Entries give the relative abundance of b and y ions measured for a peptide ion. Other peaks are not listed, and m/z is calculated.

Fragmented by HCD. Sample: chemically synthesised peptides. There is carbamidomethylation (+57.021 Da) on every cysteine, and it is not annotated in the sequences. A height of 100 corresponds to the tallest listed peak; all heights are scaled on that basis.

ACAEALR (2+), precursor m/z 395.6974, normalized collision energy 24
175.119 = 6 "y1"
232.075 = 24 "b2"
288.203 = 2 "y2"
303.112 = 4 "b3"
359.240 = 13 "y3"
360.179 = 31 "y6++"
432.155 = 2 "b4"
488.283 = 27 "y4"
559.320 = 100 "y5"
719.350 = 6 "y6"

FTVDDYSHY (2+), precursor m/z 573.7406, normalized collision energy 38
182.081 = 2 "y1"
249.123 = 26 "b2"
319.140 = 100 "y2"
406.172 = 42 "y3"
569.235 = 15 "y4"
684.262 = 15 "y5"
799.289 = 31 "y6"
898.358 = 17 "y7"
999.405 = 7 "y8"

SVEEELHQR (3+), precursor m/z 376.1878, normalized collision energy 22
175.119 = 3 "y1"
187.108 = 22 "b2"
220.622 = 3 "y3++"
277.164 = 5 "y4++"
303.178 = 10 "y2"
341.685 = 5 "y5++"
406.206 = 11 "y6++"
440.236 = 15 "y3"
470.728 = 100 "y7++"
520.262 = 8 "y8++"
553.320 = 5 "y4"
682.363 = 6 "y5"
811.406 = 1 "y6"

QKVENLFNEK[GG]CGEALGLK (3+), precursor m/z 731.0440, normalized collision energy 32
147.113 = 24 "y1"
243.140 = 2 "b4++"
257.161 = 4 "b2"
260.197 = 11 "y2"
317.218 = 39 "y3"
356.229 = 12 "b3"
424.221 = 5 "y8++"
430.302 = 19 "y4"
485.272 = 4 "b4"
501.340 = 24 "y5"
545.290 = 15 "y9++"
599.315 = 3 "b5"
609.811 = 7 "y10++"
630.382 = 5 "y6"
666.832 = 6 "y11++"
672.849 = 2 "b10++"
687.404 = 64 "y7"
712.399 = 5 "b6"
740.367 = 7 "y12++"
796.909 = 3 "y13++"
847.434 = 100 "y8"
853.930 = 3 "y14++"
859.467 = 4 "b7"
967.986 = 4 "y16++"
1089.572 = 24 "y9"
1102.553 = 11 "b9"
1218.615 = 13 "y10"
1332.658 = 18 "y11"
1479.726 = 4 "y12"

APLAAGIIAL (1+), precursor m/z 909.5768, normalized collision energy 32
169.097 = 8 "b2"
203.139 = 4 "y2"
282.181 = 53 "b3"
316.223 = 6 "y3"
353.218 = 57 "b4"
424.255 = 34 "b5"
481.277 = 71 "b6"
594.361 = 100 "b7"
707.445 = 36 "b8"
778.482 = 19 "b9"

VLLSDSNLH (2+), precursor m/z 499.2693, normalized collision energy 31
156.077 = 44 "y1"
213.160 = 88 "b2"
269.161 = 21 "y2"
470.236 = 19 "y4"
585.263 = 19 "y5"
672.295 = 79 "y6"
785.379 = 100 "y7"
898.463 = 10 "y8"

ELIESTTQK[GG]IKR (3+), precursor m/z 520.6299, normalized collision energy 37
175.119 = 74 "y1"
243.134 = 75 "b2"
303.214 = 50 "y2"
393.751 = 12 "y5++"
416.298 = 51 "y3"
444.275 = 46 "y6++"
494.799 = 49 "y7++"
538.315 = 100 "y8++"
602.836 = 78 "y9++"
658.436 = 70 "y4"
786.494 = 72 "y5"
887.542 = 72 "y6"
902.447 = 4 "b8"
988.590 = 29 "y7"
1075.622 = 49 "y8"
1204.664 = 15 "y9"

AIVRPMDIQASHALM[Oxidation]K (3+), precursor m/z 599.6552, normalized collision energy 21
147.113 = 10 "y1"
185.128 = 7 "b2"
308.168 = 3 "y5++"
351.684 = 7 "y6++"
387.202 = 7 "y7++"
392.213 = 7 "b7++"
407.232 = 7 "y3"
448.755 = 7 "b8++"
451.232 = 10 "y8++"
478.269 = 7 "y4"
507.774 = 100 "y9++"
512.784 = 27 "b9++"
548.303 = 20 "b10++"
615.328 = 13 "y5"
660.348 = 7 "b12++"
679.334 = 10 "y12++"
695.867 = 10 "b13++"
702.360 = 17 "y6"
752.409 = 17 "b14++"
773.397 = 27 "y7"
783.418 = 43 "b7"
806.919 = 13 "y14++"
825.926 = 27 "b15++"
896.502 = 13 "b8"
901.456 = 7 "y8"
1024.561 = 3 "b9"